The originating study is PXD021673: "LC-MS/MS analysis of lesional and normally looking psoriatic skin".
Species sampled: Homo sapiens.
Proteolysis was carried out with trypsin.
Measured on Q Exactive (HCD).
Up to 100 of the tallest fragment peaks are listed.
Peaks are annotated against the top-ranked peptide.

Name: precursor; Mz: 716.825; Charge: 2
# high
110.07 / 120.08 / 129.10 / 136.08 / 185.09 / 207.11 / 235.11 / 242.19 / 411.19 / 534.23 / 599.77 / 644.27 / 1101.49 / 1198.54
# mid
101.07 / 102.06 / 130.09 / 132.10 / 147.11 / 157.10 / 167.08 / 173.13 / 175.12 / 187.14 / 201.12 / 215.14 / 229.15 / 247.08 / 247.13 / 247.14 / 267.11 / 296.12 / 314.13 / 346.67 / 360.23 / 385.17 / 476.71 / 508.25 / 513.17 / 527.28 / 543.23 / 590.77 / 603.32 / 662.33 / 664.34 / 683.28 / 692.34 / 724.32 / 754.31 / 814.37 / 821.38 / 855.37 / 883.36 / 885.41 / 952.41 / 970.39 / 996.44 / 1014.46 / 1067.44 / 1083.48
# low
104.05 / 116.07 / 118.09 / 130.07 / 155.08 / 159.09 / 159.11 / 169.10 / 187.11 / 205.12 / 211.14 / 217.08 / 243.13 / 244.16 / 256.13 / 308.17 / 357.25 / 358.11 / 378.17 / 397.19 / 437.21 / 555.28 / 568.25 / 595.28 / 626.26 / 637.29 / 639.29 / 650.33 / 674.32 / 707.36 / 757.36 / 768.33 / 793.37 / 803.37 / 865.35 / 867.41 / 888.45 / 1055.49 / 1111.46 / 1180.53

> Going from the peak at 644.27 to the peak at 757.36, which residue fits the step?
Observed difference: 113.09. Matching residue: leucine or isoleucine (L/I). Residue mass: 113.08.

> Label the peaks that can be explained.
136.08 imm(Y), 207.11 a2, 599.77 y11++, 1101.49 y10, 644.27 y5, 1198.54 y11, 235.11 b2, 110.07 imm(H), 885.41 y8, 1014.46 y9, 296.12 int PSE-H2O, 814.37 y7, 314.13 int PSE, 385.17 int APSE, 996.44 y9-H2O, 132.10 y1, 247.13 y2, 1083.48 y10-H2O, 513.17 int HEMD, 590.77 y11-H2O++, 102.06 imm(E), 437.21 int GLHE, 555.28 int PSEAGL, 256.13 int APS, 1180.53 y11-H2O, 104.05 imm(M), 308.17 int GLH, 757.36 y6, 378.17 y3, 626.26 y5-H2O

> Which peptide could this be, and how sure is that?
YAPSEAGLHEMDI [secure]

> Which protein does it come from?
Filamin-A (FLNA, P21333), residues 1832 to 1844.

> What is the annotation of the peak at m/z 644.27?
The signal at m/z 644.27 corresponds to y5, namely the last 5 residues (HEMDI), charge 1+.